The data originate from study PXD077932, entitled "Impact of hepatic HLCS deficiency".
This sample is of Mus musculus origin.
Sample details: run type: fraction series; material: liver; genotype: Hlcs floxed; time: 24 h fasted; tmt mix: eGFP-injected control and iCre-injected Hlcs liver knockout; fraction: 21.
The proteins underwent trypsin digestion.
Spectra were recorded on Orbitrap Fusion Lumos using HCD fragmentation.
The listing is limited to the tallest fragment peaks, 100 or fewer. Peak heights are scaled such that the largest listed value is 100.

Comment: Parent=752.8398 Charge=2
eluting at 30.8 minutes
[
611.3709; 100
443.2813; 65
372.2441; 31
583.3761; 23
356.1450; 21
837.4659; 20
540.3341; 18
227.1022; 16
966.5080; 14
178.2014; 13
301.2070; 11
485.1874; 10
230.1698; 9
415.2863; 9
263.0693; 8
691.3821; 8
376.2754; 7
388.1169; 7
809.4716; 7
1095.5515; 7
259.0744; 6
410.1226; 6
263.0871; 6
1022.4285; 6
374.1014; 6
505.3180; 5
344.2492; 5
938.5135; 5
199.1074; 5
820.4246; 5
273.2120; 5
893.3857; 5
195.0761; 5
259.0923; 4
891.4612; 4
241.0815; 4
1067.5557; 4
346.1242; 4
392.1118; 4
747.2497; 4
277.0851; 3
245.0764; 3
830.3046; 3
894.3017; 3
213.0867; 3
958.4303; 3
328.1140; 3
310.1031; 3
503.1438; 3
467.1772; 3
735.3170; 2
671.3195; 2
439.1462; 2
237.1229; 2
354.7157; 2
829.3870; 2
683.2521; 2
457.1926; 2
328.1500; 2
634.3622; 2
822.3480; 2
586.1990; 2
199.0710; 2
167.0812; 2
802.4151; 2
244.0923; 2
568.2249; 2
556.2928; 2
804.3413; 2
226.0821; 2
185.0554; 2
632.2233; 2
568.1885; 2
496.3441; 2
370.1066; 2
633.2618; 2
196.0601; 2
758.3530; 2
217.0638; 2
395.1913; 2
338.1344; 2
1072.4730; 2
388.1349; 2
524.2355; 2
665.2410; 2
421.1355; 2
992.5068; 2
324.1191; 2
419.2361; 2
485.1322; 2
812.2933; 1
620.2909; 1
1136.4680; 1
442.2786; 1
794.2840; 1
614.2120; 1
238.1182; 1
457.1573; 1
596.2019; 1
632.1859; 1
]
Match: (+229.16)-AAAPAPEEEM(+15.99)DE [almost certain, 99%]
Formula: C59[13C]4H98N13[15N]O26S; Intensity explained: 73%; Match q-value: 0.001; Protein's organism: Mus musculus; Precursor neutral mass: 1503.665 Da; Cleavage: one end was not made by the enzyme; Order not shown by the fragments: P6-E7, D11-E12
Labelled peaks: 199.1074 [int PE-CO] | 227.1022 [int PE] | 230.1698 [intact tag] | 241.0815 [int EE-H2O] | 245.0764 [y2-H2O+] | 259.0744 [int EM(+15.99)-H2O] | 259.0923 [int EE] | 263.0693 [int M(+15.99)D] | 263.0871 [y2+] | 273.2120 [a1+] | 277.0851 [int EM(+15.99)] | 301.2070 [b1+] | 338.1344 [int PEE-H2O] | 344.2492 [a2+] | 346.1242 [y3-CH4SO+] | 356.1450 [int PEE] | 372.2441 [b2+] | 388.1349 [int EEE] | 392.1118 [y3-H2O+] | 395.1913 [int PAPE] | 410.1226 [y3+] | 415.2863 [a3+] | 443.2813 [b3+] | 485.1874 [int PEEE] | 524.2355 [int PAPEE] | 540.3341 [b4+] | 583.3761 [a5+] | 611.3709 [b5+] | 632.2233 [int PEEEM(+15.99)] | 747.2497 [int PEEEM(+15.99)D] | 809.4716 [a7+] | 830.3046 [y7-CH4SO+] | 837.4659 [b7+] | 894.3017 [y7+] | 938.5135 [a8+] | 966.5080 [b8+] | 1067.5557 [a9+] | 1095.5515 [b9+]